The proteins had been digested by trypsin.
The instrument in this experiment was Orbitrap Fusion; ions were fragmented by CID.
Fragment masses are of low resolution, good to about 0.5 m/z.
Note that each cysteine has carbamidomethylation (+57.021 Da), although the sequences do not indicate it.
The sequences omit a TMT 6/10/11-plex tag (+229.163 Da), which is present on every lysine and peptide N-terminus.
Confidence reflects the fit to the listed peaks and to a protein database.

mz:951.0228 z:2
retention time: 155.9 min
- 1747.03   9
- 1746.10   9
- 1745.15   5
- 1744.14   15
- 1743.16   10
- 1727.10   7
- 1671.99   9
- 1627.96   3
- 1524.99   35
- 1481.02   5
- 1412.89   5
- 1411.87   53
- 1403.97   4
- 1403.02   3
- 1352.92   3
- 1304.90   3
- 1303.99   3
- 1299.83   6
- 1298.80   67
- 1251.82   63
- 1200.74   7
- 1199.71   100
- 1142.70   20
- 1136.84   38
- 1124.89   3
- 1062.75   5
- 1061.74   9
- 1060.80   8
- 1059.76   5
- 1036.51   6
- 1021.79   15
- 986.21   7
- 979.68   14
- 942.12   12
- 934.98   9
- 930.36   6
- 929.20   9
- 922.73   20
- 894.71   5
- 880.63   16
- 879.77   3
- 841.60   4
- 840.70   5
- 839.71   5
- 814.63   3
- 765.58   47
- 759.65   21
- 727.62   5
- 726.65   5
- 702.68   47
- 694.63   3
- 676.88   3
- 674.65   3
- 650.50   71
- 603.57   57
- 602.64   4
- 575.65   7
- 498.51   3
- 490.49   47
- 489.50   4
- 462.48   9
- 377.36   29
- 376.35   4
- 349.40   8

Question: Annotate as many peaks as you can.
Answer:
650.50 → y5
765.58 → y6 +D
880.63 → y7 +D
979.68 → y8 +V
1142.70 → y9 +Y
1199.71 → y10 +G
1298.80 → y11 +V
1411.87 → y12 +I
1524.99 → y13 +I
377.36 → b1 +F
490.49 → b2 +I
603.57 → b3 +I
702.68 → b4 +V
759.65 → b5 +G
922.73 → b6 +Y
1021.79 → b7 +V
1136.84 → b8 +D
1251.82 → b9 +D
1352.92 → b10 +T
1481.02 → b11 +Q
1627.96 → b12 +F
1727.10 → b13 +V
349.40 → a1
462.48 → a2
575.65 → a3
674.65 → a4
894.71 → a6
942.12 → parent-H2O^2+
1200.74 → y10 iso1
1299.83 → y11 iso1
1412.89 → y12 iso1

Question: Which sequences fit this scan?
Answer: FIIVGYVDDTQFVR, 0.99

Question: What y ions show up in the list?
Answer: y5, y6, y7, y8, y9, y10, y11, y12 and y13.

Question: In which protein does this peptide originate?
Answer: H-2 class I histocompatibility antigen, Q10 alpha chain (H2-Q10, P01898), residues 46 to 59 (other genes whose proteins hold it: 7).